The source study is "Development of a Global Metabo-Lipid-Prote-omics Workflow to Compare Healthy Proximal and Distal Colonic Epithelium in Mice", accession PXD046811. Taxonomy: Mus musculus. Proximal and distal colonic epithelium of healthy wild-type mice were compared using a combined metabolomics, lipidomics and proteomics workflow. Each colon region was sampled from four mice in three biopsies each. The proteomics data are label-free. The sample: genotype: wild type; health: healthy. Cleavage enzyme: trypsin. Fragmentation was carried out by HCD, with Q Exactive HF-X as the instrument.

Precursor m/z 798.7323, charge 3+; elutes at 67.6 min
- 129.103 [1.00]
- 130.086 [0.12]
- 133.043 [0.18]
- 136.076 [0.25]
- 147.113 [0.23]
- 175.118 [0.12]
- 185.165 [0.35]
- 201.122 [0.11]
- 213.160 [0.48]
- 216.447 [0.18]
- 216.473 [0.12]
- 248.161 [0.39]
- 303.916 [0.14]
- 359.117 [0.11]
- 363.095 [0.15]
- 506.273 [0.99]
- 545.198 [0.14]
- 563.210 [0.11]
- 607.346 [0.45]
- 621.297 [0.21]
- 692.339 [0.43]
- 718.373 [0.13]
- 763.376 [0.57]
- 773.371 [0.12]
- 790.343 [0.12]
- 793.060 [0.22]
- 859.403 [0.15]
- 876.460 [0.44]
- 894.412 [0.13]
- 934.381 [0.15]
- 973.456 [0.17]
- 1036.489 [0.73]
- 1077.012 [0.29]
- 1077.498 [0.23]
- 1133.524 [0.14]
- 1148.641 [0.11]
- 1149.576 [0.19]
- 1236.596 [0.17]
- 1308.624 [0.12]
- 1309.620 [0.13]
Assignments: y1-H2O at 129.103, y1-NH3 at 130.086, imm. Y at 136.076, y1 at 147.113, y2 at 248.161, internal DNE at 359.117, y5 at 607.346, y6-NH3 at 718.373, p-NH3³⁺ at 793.060, b7 at 859.403, b15²⁺ at 894.412, b8 at 973.456, y18²⁺ at 1077.012, y19²⁺ at 1133.524, y11 at 1308.624, y11+i at 1309.620
Leading candidate: KLGEMWNNLSDNEKQPYVTK, probability 90%
Formula: C105H164N28O34S | Monoisotopic mass: 2393.1685 Da | Precursor mass error: +2.7 ppm | Bond coverage: 8 of 19 | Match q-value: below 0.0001 | Source protein: High mobility group protein B3 (Hmgb3, O54879) | Observed mass: 2393.175 Da | Order taken from the database: G3-N7, S10-Q15, P16-V18